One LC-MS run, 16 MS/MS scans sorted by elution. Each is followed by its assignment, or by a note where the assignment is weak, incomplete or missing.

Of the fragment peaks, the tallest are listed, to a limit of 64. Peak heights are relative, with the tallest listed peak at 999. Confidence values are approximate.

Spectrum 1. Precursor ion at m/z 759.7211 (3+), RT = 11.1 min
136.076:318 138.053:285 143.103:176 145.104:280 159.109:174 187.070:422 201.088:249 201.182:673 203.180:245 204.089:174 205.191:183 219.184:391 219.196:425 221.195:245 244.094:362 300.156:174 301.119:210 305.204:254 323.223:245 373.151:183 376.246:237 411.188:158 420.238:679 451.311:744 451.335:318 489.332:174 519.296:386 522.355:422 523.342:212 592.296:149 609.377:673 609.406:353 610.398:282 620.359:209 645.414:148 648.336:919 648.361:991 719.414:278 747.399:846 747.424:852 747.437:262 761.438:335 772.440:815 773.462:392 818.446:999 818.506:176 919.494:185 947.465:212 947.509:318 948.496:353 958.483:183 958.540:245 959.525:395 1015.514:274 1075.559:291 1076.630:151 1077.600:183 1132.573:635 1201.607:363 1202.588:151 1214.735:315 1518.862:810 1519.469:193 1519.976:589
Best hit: (+304.21)-DVEVAEQGQ(+0.98)GGEYSAK(+304.21) picked at isotope +1
Confidence: probable
Matched intensity: 38%
Peak identities: {"y1": 451.311, "y2": 522.355, "y3": 609.377, "y4": 772.440, "y9": 1201.607, "b1": 420.238, "b3": 648.361, "b4": 747.424, "b5": 818.446, "b6": 947.509, "b7": 1075.559, "b8": 1132.573, "y9-H2O 2+": 592.296, "a3": 620.359, "internal-GQ(+0.98)G": 244.094, "internal-EVA": 300.156, "Y immonium": 136.076}

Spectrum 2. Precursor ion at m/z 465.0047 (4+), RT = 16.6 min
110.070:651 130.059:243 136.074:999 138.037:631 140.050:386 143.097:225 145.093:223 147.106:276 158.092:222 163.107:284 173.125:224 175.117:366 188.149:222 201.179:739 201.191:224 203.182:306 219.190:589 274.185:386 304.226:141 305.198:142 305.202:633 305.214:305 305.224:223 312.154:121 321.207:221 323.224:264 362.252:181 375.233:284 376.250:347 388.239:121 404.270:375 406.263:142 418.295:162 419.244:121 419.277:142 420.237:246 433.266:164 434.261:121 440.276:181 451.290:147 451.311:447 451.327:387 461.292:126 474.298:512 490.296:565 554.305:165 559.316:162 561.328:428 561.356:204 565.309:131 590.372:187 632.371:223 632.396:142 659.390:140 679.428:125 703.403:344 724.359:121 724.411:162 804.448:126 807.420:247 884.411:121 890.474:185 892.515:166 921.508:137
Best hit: (+304.21)-AGGAYTLN(+0.98)TASAVTVR
Confidence: favoured
Not ruled out: (+304.21)-AGGAYTLNTASAVTVR picked at isotope +1 - outside chance
Peak identities (best match): {"y1": 175.117, "y2": 274.185, "y3": 375.233, "y4": 474.298, "y6": 632.371, "y7": 703.403, "y8": 804.448, "b1": 376.250, "b2": 433.266, "b3": 490.296, "b4": 561.328, "y1-NH3": 158.092, "b6-H2O": 807.420, "Y immonium": 136.074}

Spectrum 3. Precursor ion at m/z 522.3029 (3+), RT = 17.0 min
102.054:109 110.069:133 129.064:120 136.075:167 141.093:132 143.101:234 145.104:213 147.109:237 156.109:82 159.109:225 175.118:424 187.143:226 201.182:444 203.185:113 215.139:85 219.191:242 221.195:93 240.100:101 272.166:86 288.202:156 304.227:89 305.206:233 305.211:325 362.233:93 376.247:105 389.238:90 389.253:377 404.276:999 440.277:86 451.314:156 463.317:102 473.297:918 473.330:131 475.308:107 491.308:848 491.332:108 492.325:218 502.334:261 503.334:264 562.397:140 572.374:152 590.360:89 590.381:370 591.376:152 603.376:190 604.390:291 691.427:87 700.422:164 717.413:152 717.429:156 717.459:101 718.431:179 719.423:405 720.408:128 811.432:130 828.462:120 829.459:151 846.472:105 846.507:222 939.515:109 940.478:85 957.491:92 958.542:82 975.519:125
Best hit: (+304.21)-VSVEQNTLTIR picked at isotope +1
Confidence: probable
Not ruled out: (+304.21)-VSVEQ(+0.98)NTLTIR - outside chance
Matched intensity: 54%
Peak identities (best match): {"y1": 175.118, "y2": 288.202, "y3": 389.253, "y4": 502.334, "y5": 603.376, "y6": 717.429, "b1": 404.276, "b2": 491.308, "b3": 590.381, "b4": 719.423, "y7-NH3": 828.462, "y8-NH3": 957.491, "b2-H2O": 473.297, "b3-H2O": 572.374, "b5-H2O": 829.459, "a2": 463.317, "a3": 562.397, "a4": 691.427, "internal-TL-CO": 187.143, "internal-TL": 215.139, "E immonium": 102.054, "cleaved tag": 305.211, "y4 13C": 503.334, "y6 13C": 718.431}

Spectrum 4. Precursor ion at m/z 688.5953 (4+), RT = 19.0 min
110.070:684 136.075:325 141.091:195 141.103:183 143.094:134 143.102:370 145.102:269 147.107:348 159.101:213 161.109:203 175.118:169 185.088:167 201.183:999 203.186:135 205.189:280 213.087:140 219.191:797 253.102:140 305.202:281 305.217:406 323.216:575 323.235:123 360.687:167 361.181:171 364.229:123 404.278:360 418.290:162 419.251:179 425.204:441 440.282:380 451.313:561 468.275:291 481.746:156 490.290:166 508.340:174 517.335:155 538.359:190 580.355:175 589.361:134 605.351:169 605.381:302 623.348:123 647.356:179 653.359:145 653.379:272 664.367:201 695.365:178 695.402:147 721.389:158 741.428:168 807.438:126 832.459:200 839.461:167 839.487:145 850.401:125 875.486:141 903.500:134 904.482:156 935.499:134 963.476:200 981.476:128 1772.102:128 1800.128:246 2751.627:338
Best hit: (+304.21)-NASSPAAIAEEGPDEAELN(+0.98)EK(+304.21)
Confidence: outside chance
Not ruled out: (+304.21)-NASSPAAIAEEGPDEAELNEK(+304.21) picked at isotope +1 - outside chance
Peak identities (best match): {"y1": 451.313, "y2": 580.355, "b1": 419.251, "b2": 490.290, "b4": 664.367, "b6": 832.459, "b7": 903.500, "a7": 875.486}

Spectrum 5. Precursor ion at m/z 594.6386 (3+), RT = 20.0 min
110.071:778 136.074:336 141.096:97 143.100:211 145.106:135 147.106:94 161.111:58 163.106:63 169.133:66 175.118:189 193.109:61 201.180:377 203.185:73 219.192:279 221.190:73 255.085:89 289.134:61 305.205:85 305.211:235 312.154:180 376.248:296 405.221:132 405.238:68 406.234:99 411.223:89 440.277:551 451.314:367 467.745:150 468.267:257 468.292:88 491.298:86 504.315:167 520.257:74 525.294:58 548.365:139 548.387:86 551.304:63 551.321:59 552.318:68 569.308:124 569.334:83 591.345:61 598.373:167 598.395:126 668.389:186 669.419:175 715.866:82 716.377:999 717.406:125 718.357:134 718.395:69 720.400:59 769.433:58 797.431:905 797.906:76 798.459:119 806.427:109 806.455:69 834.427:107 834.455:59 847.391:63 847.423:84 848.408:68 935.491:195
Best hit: (+304.21)-YTVEHMPVDVMR picked at isotope +1
Confidence: secure
Matched intensity: 50%
Peak identities: {"y1": 175.118, "y3": 405.221, "y4": 520.257, "y6": 716.377, "y7": 847.423, "b1": 468.267, "b2": 569.334, "b3": 668.389, "b4": 797.431, "b5 2+": 467.745, "y2-NH3": 289.134, "b2-H2O": 551.321, "a1": 440.277, "a4": 769.433, "internal-PVD": 312.154, "internal-PVDV": 411.223, "H immonium": 110.071, "Y immonium": 136.074, "cleaved tag": 305.211}

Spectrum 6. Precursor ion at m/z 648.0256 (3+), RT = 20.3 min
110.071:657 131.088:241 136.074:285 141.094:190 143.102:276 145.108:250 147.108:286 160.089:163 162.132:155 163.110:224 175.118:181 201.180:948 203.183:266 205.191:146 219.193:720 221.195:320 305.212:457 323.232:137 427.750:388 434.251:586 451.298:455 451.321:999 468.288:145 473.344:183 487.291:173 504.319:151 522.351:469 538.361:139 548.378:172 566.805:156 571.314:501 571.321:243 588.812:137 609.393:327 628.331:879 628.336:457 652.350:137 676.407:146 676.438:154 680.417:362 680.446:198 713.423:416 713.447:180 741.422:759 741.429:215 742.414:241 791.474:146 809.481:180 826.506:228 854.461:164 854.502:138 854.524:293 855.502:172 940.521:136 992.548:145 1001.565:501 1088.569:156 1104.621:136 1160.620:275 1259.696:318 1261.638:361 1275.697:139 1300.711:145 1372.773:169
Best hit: (+304.21)-EHGLIFMEASAK(+304.21) picked at isotope +1
Confidence: secure
Matched intensity: 43%
Peak identities: {"y1": 451.321, "y2": 522.351, "y3": 609.393, "y4": 680.417, "y5": 809.481, "y6": 940.521, "b1": 434.251, "b2": 571.314, "b3": 628.336, "b4": 741.422, "b5": 854.502, "b5 2+": 427.750, "b6": 1001.565, "b7 2+": 566.805, "b8": 1261.638, "a4": 713.423, "a5": 826.506, "H immonium": 110.071, "cleaved tag": 305.212, "b5 13C": 855.502}

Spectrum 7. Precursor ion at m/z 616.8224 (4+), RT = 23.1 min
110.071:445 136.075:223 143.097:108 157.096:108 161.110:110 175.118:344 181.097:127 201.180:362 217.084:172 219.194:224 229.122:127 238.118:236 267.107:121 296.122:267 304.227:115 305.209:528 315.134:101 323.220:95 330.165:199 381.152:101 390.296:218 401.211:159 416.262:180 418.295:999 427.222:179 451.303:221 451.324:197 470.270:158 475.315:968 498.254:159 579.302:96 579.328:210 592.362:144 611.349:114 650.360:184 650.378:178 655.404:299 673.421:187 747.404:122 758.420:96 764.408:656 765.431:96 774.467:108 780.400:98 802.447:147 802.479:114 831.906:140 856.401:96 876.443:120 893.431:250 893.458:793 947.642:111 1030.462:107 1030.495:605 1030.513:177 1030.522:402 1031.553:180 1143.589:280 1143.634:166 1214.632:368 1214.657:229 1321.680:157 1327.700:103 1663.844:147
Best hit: (+304.21)-IGPTEPSELAIHENAYGLAR and a sodium ion in place of a proton (+21.982 Da), position not fixed by the fragments
Confidence: probable
Peak identities: {"y1": 175.118, "y4": 416.262, "y5": 579.328, "y6": 650.360, "y7": 764.408, "y8": 893.458, "y9": 1030.513, "y10": 1143.589, "y11": 1214.632, "y12": 1327.700, "y15 2+": 831.906, "b1": 418.295, "b2": 475.315, "b4": 673.421, "b5": 802.447, "b10": 1321.680, "b4-H2O": 655.404, "a1": 390.296, "a5": 774.467, "internal-HE": 267.107, "internal-HEN": 381.152, "H immonium": 110.071, "Y immonium": 136.075, "cleaved tag": 305.209}

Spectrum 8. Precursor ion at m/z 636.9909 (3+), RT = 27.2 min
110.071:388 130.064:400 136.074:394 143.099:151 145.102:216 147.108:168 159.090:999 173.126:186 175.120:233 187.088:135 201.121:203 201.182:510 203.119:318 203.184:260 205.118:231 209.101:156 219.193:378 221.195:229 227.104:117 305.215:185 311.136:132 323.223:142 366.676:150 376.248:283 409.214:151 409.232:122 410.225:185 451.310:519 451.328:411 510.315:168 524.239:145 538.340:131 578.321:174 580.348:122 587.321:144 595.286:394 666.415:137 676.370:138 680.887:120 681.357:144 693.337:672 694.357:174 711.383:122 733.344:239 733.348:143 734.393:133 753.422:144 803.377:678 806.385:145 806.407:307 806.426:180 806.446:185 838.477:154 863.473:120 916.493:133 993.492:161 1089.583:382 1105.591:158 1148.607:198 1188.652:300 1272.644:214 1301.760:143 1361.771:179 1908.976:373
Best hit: (+304.21)-ASN(+0.98)DLWLAHADFSR picked at isotope +1
Confidence: probable
Matched intensity: 30%
Peak identities: {"y1": 175.120, "y3": 409.214, "y4": 524.239, "y5": 595.286, "y6 2+": 366.676, "y7": 803.377, "b1": 376.248, "b4": 693.337, "b5": 806.426, "b7": 1105.591, "H immonium": 110.071, "W immonium": 159.090, "cleaved tag": 305.215}

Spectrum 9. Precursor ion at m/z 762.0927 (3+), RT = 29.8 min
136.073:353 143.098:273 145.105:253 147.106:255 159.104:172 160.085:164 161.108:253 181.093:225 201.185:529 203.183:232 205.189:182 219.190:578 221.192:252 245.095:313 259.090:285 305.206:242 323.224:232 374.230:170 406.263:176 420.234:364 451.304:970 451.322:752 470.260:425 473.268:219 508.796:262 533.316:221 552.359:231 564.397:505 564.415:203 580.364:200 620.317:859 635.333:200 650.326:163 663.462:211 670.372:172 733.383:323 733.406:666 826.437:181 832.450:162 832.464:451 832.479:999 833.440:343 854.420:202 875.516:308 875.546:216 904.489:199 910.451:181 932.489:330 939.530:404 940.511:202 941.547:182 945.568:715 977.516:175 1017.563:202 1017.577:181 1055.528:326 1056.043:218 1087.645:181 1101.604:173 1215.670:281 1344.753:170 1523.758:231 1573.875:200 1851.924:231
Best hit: (+304.21)-EADIVIAAAGQPM(+15.99)MIK(+304.21) picked at isotope +2
Confidence: uncertain
Not ruled out: (+304.21)-EADIVIAAAGQPMM(+15.99)IK(+304.21) picked at isotope +2 - uncertain
Peak identities (best match): {"y1": 451.322, "y2": 564.397, "y5": 939.530, "y5 2+": 470.260, "b3": 620.317, "b4": 733.406, "b5": 832.464, "b6": 945.568, "b8": 1087.645, "b10": 1215.670, "a1": 406.263}

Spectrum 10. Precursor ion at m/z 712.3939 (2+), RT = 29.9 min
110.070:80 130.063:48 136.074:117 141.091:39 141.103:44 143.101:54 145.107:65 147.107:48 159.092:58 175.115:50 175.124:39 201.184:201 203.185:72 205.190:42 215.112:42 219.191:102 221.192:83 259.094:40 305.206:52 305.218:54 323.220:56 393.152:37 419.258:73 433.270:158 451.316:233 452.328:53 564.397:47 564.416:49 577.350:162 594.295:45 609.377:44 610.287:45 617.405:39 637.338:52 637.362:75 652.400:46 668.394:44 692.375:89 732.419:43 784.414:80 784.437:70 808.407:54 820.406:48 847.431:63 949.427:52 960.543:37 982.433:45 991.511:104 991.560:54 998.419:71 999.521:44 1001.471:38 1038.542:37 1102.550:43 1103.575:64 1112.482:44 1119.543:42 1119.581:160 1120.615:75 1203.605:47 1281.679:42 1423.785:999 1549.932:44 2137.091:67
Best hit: (+304.21)-QALN(+0.98)DLAAFR
Confidence: uncertain
Peak identities: {"y5": 577.350, "y6": 692.375, "y9": 991.511, "b1": 433.270, "b4": 732.419, "b5": 847.431, "b6": 960.543, "precursor": 1423.785}

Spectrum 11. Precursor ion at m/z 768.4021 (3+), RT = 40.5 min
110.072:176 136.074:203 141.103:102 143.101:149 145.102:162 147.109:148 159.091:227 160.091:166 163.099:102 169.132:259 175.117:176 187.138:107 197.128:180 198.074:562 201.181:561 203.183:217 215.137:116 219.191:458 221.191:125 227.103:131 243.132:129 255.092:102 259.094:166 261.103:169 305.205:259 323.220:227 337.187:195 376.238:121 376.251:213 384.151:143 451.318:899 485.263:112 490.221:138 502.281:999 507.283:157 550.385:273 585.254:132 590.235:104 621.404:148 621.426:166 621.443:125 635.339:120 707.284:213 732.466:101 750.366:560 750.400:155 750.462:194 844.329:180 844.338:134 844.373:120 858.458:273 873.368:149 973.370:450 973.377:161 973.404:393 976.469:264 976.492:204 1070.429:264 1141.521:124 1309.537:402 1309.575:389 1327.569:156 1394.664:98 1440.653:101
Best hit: (+304.21)-AMQDPEIQNILQDPVMR picked at isotope +1
Confidence: probable
Matched intensity: 21%
Peak identities: {"y1": 175.117, "y4": 502.281, "y7": 858.458, "b1": 376.251, "b2": 507.283, "b3": 635.339, "b4": 750.366, "b6": 976.469, "y4-NH3": 485.263, "y4-NH3 2+": 243.132}

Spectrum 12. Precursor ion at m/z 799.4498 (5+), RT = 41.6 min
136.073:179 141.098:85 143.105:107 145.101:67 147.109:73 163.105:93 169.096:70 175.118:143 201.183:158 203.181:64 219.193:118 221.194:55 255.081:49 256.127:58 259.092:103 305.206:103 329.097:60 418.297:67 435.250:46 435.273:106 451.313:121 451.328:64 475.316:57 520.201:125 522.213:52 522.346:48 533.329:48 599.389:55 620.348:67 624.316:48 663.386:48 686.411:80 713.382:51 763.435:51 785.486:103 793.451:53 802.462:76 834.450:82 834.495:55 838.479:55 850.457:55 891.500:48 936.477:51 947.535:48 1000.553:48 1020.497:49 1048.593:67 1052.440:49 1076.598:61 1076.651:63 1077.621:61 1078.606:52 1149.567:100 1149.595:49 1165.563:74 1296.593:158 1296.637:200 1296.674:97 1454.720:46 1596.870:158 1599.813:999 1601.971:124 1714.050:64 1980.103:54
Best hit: (+304.21)-LK(+304.21)PPFPANAGLYGC(+57.02)PTTVTNVETVAVSPTILR picked at isotope +1
Confidence: uncertain
Peak identities: {"y1": 175.118, "y5": 599.389, "y6": 686.411, "y7": 785.486, "b1": 418.297, "b10": 1601.971, "Y immonium": 136.073}

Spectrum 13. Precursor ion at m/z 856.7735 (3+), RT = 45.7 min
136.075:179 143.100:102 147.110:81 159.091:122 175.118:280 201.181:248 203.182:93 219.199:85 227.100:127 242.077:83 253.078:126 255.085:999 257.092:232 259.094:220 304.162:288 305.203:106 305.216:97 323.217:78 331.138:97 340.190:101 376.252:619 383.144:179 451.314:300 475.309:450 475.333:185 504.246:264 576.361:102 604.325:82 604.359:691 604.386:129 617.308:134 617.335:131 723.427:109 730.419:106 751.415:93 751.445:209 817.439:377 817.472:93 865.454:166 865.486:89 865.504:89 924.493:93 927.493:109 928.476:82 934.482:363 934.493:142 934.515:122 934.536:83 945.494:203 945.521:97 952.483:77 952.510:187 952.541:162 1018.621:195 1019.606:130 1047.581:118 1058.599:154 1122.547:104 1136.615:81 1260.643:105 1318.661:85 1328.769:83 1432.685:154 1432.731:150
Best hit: (+304.21)-AVEFNSLAN(+0.98)GSDLQSLLAEER
Confidence: probable
Mass error: -1.4 ppm
Matched intensity: 45%
Peak identities: {"y1": 175.118, "y2": 304.162, "y4": 504.246, "y5": 617.335, "y6": 730.419, "y7": 817.439, "y8": 945.494, "y9": 1058.599, "y11": 1260.643, "y13": 1432.685, "b1": 376.252, "b2": 475.309, "b3": 604.359, "b4": 751.415, "b5": 865.486, "b6": 952.510, "b8": 1136.615, "y8-H2O": 927.493, "y8-NH3": 928.476, "b6-H2O": 934.493, "b7-H2O": 1047.581, "a3": 576.361, "internal-EE": 259.094, "cleaved tag": 305.216}

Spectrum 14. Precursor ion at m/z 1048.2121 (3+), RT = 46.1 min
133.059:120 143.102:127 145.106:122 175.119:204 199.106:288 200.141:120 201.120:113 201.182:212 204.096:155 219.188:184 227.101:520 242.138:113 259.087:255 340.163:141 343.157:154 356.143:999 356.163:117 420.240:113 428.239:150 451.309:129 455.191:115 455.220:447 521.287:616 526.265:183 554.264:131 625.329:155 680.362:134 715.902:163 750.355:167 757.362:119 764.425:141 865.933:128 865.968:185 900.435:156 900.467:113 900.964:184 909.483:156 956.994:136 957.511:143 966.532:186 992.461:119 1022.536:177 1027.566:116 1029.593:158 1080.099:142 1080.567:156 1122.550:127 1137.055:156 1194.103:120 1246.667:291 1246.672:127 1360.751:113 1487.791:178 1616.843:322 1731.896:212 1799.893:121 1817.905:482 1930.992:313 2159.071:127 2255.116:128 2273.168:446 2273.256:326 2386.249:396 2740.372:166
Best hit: (+304.21)-TDSRPSIANLAGENSIIDNLPEEVVAN
Confidence: secure
Mass error: +1.5 ppm
Matched intensity: 48%
Peak identities: {"y1": 133.059, "y2": 204.096, "y7": 757.362, "b2": 521.287, "b4": 764.425, "b9": 1246.667, "b11 2+": 715.902, "b12": 1487.791, "b13": 1616.843, "b14 2+": 865.968, "b15": 1817.905, "b15 2+": 909.483, "b16": 1930.992, "b17 2+": 1022.536, "b19": 2273.168, "b20": 2386.249, "b15-H2O": 1799.893, "b15-H2O 2+": 900.467, "b15-NH3 2+": 900.964, "b16-H2O 2+": 956.994, "b16-NH3 2+": 957.511, "b19-H2O": 2255.116, "internal-IDN": 343.157, "internal-PEE": 356.143}

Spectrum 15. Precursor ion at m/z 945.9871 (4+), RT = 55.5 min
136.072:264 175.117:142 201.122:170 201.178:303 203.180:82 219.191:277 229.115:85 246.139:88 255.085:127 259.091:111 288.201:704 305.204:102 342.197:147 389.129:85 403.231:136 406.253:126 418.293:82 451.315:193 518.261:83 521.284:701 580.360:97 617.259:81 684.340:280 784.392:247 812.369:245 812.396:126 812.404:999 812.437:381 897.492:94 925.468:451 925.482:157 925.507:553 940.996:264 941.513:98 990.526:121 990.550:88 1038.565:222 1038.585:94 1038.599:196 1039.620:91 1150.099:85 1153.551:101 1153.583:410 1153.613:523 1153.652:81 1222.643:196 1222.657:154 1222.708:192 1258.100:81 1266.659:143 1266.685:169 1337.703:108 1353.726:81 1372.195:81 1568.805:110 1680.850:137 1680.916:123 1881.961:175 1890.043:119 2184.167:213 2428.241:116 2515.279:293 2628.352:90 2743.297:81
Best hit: (+304.21)-TDYQLIDISEDGFVSLLTEN(+0.98)GNTK(+304.21)DDLR
Confidence: probable
Mass error: -0.3 ppm
Matched intensity: 51%
Peak identities: {"y1": 175.117, "y2": 288.201, "y3": 403.231, "y4": 518.261, "y8": 1222.657, "y9": 1337.703, "y11 2+": 784.392, "y12": 1680.850, "y13 2+": 897.492, "y14 2+": 940.996, "y15 2+": 990.526, "y17": 2184.167, "y18 2+": 1150.099, "y19": 2428.241, "y20": 2515.279, "y21": 2628.352, "y22 2+": 1372.195, "b1": 406.253, "b2": 521.284, "b3": 684.340, "b4": 812.404, "b5": 925.482, "b6": 1038.585, "b7": 1153.613, "b8": 1266.685, "b9": 1353.726, "internal-IS": 201.122, "internal-SEDG": 389.129}

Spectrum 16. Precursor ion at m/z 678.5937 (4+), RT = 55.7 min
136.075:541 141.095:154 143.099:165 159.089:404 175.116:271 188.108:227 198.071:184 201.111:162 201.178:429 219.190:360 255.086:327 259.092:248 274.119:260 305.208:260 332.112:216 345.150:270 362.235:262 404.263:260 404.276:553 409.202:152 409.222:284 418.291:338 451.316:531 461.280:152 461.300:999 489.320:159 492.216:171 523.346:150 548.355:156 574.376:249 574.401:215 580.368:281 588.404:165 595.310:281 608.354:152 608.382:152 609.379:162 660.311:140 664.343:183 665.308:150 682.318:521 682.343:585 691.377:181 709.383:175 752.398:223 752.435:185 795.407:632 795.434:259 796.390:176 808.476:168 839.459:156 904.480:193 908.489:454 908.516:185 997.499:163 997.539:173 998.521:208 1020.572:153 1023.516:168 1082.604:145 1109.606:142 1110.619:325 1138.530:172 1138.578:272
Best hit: (+304.21)-VGFSGSTGLFSQTN(+0.98)DILSWSFR
Confidence: favoured
Not ruled out: (+304.21)-VGFSGSTGLFSQTNDILSWSFR picked at isotope +1 - outside chance; (+304.21)-VGFSGSTGLFSQ(+0.98)TNDILSWSFR - outside chance
Peak identities (best match): {"y1": 175.116, "y3": 409.222, "y4": 595.310, "y5": 682.343, "y6": 795.407, "y7": 908.489, "y8": 1023.516, "y9": 1138.530, "b1": 404.276, "b2": 461.300, "b3": 608.382, "b5": 752.435, "b6": 839.459, "b8": 997.539, "b9": 1110.619, "y5-NH3": 665.308, "a3": 580.368, "internal-TN(+0.98)D": 332.112, "W immonium": 159.089}

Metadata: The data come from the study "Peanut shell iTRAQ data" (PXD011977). This one is from Arachis hypogaea. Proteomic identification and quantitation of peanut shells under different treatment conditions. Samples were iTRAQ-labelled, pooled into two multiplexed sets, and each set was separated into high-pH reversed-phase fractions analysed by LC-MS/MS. Experimental condition: run type: fraction series; material: shell; extract: high-pH reversed-phase peptide fraction; itraq channels: mixed treatment conditions. Digestion protease: trypsin. Run on TripleTOF 5600.